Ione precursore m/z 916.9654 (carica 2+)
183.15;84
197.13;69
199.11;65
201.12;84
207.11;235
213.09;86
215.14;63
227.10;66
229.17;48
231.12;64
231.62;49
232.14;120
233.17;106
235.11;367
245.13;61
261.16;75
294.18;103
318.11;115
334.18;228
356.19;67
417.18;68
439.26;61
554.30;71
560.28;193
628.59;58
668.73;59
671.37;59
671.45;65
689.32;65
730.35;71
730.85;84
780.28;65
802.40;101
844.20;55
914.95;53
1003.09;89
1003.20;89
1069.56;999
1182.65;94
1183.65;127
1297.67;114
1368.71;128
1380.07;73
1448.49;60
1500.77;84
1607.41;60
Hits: {"SFVMADIPGIIEGAAEGR": "99%"}
Formula: C80H129N21O26S; Monoisotopic mass: 1831.9138 Da; Matched intensity: 58%; Backbone bonds with an ion: 10 of 17; From protein: GTPase Obg (obg, Q8KAF0); Residues: 208-225; Taxon: Chlorobaculum tepidum; Observed mass: 1831.916 Da; Residues the ladder does not order: S1-F2, P8-I10, G13-E16, G17-R18
Peak labels: 232.14 y2, 560.28 y6, 689.32 y7, 802.40 y8, 1069.56 y11, 1182.65 y12, 1297.67 y13, 1368.71 y14, 235.11 b2, 334.18 b3, 207.11 a2, 231.12 internal VM, 318.11 internal MAD, 417.18 internal VMAD, 1183.65 y12 isotope

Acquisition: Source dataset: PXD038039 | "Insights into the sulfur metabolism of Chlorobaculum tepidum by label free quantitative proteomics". The biological source of the sample is Chlorobaculum tepidum TLS. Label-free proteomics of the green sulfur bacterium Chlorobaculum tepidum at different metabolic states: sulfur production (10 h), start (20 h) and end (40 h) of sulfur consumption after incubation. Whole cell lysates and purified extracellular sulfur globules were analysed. Sample conditions: material: whole cell lysate; time: 40 hours post incubation. enzyme=trypsin. The method of fragmentation was HCD.